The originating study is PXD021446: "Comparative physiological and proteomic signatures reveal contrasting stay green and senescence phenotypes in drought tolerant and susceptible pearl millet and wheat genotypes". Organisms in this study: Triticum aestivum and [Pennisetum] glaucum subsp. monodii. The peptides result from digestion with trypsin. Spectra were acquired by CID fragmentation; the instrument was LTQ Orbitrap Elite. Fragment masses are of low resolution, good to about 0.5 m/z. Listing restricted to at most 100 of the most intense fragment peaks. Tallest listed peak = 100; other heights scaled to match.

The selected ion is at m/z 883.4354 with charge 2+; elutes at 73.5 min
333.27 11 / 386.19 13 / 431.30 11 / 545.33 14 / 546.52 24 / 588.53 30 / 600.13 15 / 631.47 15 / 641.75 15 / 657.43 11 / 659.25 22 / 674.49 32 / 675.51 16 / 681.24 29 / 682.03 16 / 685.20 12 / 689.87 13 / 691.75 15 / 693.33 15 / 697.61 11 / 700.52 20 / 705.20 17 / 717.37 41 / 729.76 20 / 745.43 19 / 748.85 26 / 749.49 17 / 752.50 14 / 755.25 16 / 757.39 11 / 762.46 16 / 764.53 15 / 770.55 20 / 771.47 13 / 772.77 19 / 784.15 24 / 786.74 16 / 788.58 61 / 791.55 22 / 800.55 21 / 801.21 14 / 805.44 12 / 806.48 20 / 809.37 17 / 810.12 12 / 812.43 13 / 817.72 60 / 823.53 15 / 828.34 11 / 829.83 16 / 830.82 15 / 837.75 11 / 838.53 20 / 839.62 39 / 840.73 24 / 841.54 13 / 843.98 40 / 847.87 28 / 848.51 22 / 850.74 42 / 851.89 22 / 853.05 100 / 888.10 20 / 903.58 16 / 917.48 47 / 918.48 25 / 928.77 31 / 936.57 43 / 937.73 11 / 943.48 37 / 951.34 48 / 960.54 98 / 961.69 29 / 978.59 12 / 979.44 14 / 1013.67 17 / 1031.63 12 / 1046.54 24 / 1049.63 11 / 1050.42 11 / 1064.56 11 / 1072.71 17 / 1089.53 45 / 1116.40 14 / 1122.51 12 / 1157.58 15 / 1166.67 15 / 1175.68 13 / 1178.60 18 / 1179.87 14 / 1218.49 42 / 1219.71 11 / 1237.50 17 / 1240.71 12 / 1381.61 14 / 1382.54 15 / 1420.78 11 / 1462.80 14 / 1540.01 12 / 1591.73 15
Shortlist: {"LLSAYEEGDAEEIK[+43.0058]R": "90%"}
Theoretical neutral mass: 1764.8530 Da; Mass error: +1.8 ppm
Fragment annotation: 545.33 (y9^2+), 588.53 (y4), 659.25 (b6-18), 717.37 (y5), 770.55 (y13^2+ or y6-18), 788.58 (y6), 806.48 (b7), 903.58 (y7), 960.54 (y8), 961.69 (y8 M+1), 978.59 (b9), 1049.63 (b10), 1089.53 (y9), 1178.60 (b11), 1218.49 (y10), 1381.61 (y11), 1382.54 (y11 M+1), 1420.78 (b13), 1591.73 (b14)